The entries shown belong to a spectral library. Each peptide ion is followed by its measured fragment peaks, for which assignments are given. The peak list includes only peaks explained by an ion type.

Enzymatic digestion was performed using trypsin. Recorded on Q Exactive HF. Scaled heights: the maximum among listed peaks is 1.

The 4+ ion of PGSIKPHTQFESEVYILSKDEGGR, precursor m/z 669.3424
110.071; 0.08 = immonium H,
120.080; 0.09 = immonium F,
127.086; 0.07 = a2,
136.075; 1.00 = immonium Y,
155.081; 0.15 = b2,
175.119; 0.10 = y1,
235.118; 0.08 = internal PH,
242.113; 0.12 = b3,
242.148; 0.09 = b5^2+,
289.162; 0.10 = y3,
374.680; 0.14 = y7^2+,
418.200; 0.21 = y4,
431.224; 0.14 = y8^2+,
483.288; 0.06 = b5,
487.764; 0.06 = y9^2+,
533.229; 0.29 = y5,
569.294; 0.08 = y10^2+,
611.811; 0.09 = b11^2+,
655.326; 0.06 = b12^2+,
661.324; 0.17 = y6,
664.835; 0.10 = parent-H2O^4+,
665.089; 0.13 = parent-NH3^4+,
710.845; 0.16 = b13-H2O^2+,
719.850; 0.34 = b13^2+,
731.346; 0.10 = y19^3+,
748.356; 0.67 = y7,
760.382; 0.09 = b14-H2O^2+,
760.882; 0.10 = b14-H2O^2+ isotope,
769.383; 0.42 = b14^2+,
841.902; 0.06 = b15-H2O^2+,
850.914; 0.18 = b15^2+,
861.442; 0.46 = y8,
864.913; 0.07 = y15^2+,
974.528; 0.18 = y9,
1137.587; 0.14 = y10
Conf.: 99%